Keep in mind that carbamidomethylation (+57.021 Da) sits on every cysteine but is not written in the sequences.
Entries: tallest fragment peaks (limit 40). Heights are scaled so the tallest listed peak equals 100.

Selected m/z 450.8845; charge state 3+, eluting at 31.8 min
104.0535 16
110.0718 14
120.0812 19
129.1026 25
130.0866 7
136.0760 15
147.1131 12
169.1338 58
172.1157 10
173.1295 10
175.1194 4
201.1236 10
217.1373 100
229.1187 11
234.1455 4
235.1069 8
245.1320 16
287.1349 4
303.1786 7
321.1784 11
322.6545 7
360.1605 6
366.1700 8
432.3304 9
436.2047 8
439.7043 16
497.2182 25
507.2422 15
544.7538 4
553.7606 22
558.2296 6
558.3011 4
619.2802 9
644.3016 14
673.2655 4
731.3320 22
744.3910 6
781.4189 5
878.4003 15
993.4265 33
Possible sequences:
1) IMIDFSHAN[+0.9840]SSK, secure
Modified residues: deamidation on N9
Formula: C58H91N15O20S
Matched intensity: 77%
Cleavages seen: 11 of 11
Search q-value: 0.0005
Protein match: Phospho-2-dehydro-3-deoxyheptonate aldolase (aroG, A0A6L9JM44)
Order not shown by the fragments: none
Annotation:
104.0535 16 imm. M
110.0718 14 imm. H
120.0812 19 imm. F
129.1026 25 y1-H2O
130.0866 7 y1-NH3
136.0760 15 ?
147.1131 12 y1
169.1338 58 ?
172.1157 10 ?
173.1295 10 ?
175.1194 4 ?
201.1236 10 internal-ID-CO
217.1373 100 a2
229.1187 11 internal-ID
234.1455 4 y2
235.1069 8 internal-FS
245.1320 16 b2
287.1349 4 ?
303.1786 7 ?
321.1784 11 y3
322.6545 7 y6^2
360.1605 6 internal-MID
366.1700 8 y7^2
432.3304 9 ?
436.2047 8 y4
439.7043 16 y8^2
497.2182 25 y9^2
507.2422 15 y5
544.7538 4 y10-H2O^2
553.7606 22 y10^2
558.2296 6 ?
558.3011 4 ?
619.2802 9 y11^2
644.3016 14 y6
673.2655 4 ?
731.3320 22 y7
744.3910 6 ?
781.4189 5 ?
878.4003 15 y8
993.4265 33 y9

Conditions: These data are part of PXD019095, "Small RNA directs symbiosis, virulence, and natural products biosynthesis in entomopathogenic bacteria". Sample species: Photorhabdus laumondii. Proteolysis was carried out with trypsin. The peptides were measured on Q Exactive.